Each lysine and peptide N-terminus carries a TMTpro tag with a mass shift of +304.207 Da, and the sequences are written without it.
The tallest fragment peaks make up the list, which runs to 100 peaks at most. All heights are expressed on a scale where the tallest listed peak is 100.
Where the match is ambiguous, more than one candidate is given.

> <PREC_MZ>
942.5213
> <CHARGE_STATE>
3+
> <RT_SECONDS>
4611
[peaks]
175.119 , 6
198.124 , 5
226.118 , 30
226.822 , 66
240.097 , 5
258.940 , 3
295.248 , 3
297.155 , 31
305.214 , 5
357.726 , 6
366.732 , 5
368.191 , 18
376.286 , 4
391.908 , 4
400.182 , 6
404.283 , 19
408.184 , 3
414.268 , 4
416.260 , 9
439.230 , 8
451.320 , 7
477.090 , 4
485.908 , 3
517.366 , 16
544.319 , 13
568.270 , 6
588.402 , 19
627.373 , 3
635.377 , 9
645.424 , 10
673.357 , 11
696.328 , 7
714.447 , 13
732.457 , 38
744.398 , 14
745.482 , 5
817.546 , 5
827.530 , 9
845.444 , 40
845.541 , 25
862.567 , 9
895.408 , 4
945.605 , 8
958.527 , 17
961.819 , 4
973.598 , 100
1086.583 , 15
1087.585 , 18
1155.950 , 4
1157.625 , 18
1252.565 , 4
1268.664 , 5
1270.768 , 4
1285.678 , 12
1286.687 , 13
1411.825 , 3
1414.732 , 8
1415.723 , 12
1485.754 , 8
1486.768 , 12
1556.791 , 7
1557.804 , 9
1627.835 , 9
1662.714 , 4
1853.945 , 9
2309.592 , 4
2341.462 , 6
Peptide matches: {"VLAGSLQPQAAAEQAQITAEQQIR": "near certain, 99%"}
Modified residues: only the fixed ones
Order not fixed by the main ion series: P8-Q9, Q22-I23
Annotation: 175.119 [y(1)+]; 198.124 [internal QP-CO]; 226.118 [internal QP]; 297.155 [internal PQA]; 305.214 [intact tag]; 368.191 [internal PQAA]; 376.286 [a(1)+]; 400.182 [internal AAEQ]; 404.283 [b(1)+]; 416.260 [y(3)+]; 439.230 [internal PQAAA]; 517.366 [b(2)+]; 544.319 [y(4)+]; 568.270 [internal PQAAAE]; 588.402 [b(3)+]; 645.424 [b(4)+]; 673.357 [y(5)+]; 714.447 [b(5)-H2O+]; 732.457 [b(5)+]; 744.398 [y(6)+]; 817.546 [a(6)+]; 827.530 [b(6)-H2O+]; 845.444 [y(7)+]; 845.541 [b(6)+]; 945.605 [a(7)+]; 958.527 [y(8)+]; 973.598 [b(7)+]; 1086.583 [y(9)+]; 1087.585 [y(9)+ isotope]; 1157.625 [y(10)+]; 1268.664 [y(11)-NH3+]; 1285.678 [y(11)+]; 1286.687 [y(11)+ isotope]; 1411.825 [b(12)+]; 1414.732 [y(12)+]; 1415.723 [y(12)+ isotope]; 1485.754 [y(13)+]; 1486.768 [y(13)+ isotope]; 1556.791 [y(14)+]; 1557.804 [y(14)+ isotope]; 1627.835 [y(15)+]

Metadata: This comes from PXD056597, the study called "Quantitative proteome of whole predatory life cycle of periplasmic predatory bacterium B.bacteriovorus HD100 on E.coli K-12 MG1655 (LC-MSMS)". The sample was taken from Bdellovibrio bacteriovorus HD100. The sample: strain: HD100 and K-12 MG1655; material: cell pellet; genotype: wild type; medium: Ca/HEPES buffer. The digesting enzyme was trypsin. MS/MS acquired on Orbitrap Fusion Lumos.